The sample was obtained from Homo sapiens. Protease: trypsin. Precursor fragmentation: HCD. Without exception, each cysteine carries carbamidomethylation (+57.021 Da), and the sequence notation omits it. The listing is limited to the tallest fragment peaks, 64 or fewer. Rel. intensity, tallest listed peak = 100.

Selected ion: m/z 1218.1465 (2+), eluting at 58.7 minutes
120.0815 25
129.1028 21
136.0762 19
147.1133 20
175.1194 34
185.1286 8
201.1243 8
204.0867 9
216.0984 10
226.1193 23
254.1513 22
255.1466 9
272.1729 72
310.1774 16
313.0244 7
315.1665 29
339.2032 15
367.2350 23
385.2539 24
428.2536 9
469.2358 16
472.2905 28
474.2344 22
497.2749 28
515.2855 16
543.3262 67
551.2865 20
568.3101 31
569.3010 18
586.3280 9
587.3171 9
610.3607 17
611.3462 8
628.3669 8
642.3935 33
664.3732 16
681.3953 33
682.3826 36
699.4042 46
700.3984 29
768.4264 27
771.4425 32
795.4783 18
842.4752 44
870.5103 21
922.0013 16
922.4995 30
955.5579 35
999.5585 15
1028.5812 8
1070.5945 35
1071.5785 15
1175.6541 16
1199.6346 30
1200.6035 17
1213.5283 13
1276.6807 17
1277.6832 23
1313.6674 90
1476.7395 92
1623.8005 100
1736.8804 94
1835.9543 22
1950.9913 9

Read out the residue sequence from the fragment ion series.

The precursor's neutral mass is 2434.278 Da, given m/z 1218.1465 and charge 2+.

y series | from C-terminus | start H2O + H+ (19.018):
y1 175.1194: +156.1016 = R
y2 272.1729: +97.0535 = P
y3 385.2539: +113.0810 = L/I
y4 472.2905: +87.0366 = S
y5 543.3262: +71.0357 = A
y6 642.3935: +99.0673 = V
y7 771.4425: +129.0490 = E
y8 842.4752: +71.0327 = A
y9 955.5579: +113.0827 = L/I
y10 1070.5945: +115.0366 = D
y11 1199.6346: +129.0401 = E
y12 1313.6674: +114.0328 = N
y13 1476.7395: +163.0721 = Y
y14 1623.8005: +147.0610 = F
y15 1736.8804: +113.0799 = L/I
y16 1835.9543: +99.0739 = V
From the end of the y ladder to the whole peptide (MH+): 599.33 = a gap of unknown composition

The b ladder begins at 1.007 (a proton) and is read from the N-terminus:
b2 185.1286: +184.1213 = a gap consistent with A + L/I
b ion 699.4042: +514.2756 = a gap of unknown composition

Given the precursor mass, the b ion at 185.1286 and the y ion at 1835.9543 break bonds that are 415.21 apart: a gap of unknown composition

What the steps support is (184.1213 Da)(415.21 Da)VLFYNEDLAEVASLPR; they leave the rest open. Leu and Ile weigh the same, so both are written L.

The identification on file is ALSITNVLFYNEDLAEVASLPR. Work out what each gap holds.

AL accounts for the 184.1213 gap (calc. 184.121).
SITN accounts for the 415.21 gap (calc. 415.207).
Calculated mass 2434.274 Da; observed 2434.278 Da.

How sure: high
Interpreted peaks: 175.1194 [y1]; 272.1729 [y2]; 385.2539 [y3]; 472.2905 [y4]; 543.3262 [y5]; 642.3935 [y6]; 771.4425 [y7]; 842.4752 [y8]; 955.5579 [y9]; 1070.5945 [y10]; 1199.6346 [y11]; 1313.6674 [y12]; 1476.7395 [y13]; 1623.8005 [y14]; 1736.8804 [y15]; 1835.9543 [y16]; 185.1286 [b2]; 699.4042 [b7]; 255.1466 [y2-NH3]; 254.1513 [b3-H2O]; 367.2350 [b4-H2O]; 681.3953 [b7-H2O]; 682.3826 [b7-NH3]; 201.1243 [LS internal]; 216.0984 [TN internal]; 315.1665 [TNV internal]; 428.2536 [ITNV internal]; 120.0815 [imm. F]; 136.0762 [imm. Y]